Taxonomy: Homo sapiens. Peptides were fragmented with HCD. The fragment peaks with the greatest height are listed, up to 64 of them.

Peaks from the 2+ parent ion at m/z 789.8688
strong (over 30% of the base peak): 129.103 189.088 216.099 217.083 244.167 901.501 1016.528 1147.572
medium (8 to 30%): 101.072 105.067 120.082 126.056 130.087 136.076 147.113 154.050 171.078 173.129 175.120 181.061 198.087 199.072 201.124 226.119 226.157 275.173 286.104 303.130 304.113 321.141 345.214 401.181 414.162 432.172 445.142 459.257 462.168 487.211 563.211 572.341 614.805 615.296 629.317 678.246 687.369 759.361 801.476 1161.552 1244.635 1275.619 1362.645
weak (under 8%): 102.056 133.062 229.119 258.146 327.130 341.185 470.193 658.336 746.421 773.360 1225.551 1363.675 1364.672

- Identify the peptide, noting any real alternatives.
  SESQMDITDINTPK, high, 99%

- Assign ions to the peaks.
  - 101.072: immonium Q
- 102.056: immonium E
- 129.103: y1-H2O+
- 130.087: y1-NH3+
- 147.113: y1+
- 189.088: a2+
- 198.087: int(SQ-H2O)
- 199.072: b2-H2O+
- 201.124: int(DI-CO)
- 216.099: int(SQ)
- 217.083: b2+
- 226.157: y2-H2O+
- 229.119: int(DI)
- 244.167: y2+
- 286.104: b3-H2O+
- 304.113: b3+
- 345.214: y3+
- 414.162: b4-H2O+
- 432.172: b4+
- 459.257: y4+
- 462.168: int(SQMD)
- 563.211: b5+
- 572.341: y5+
- 629.317: y11-H2O++
- 678.246: b6+
- 687.369: y6+
- 901.501: y8+
- 1016.528: y9+
- 1147.572: y10+
- 1275.619: y11+
- 1362.645: y12+

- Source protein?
  Neprilysin (MME, P08473), residues 4 to 17.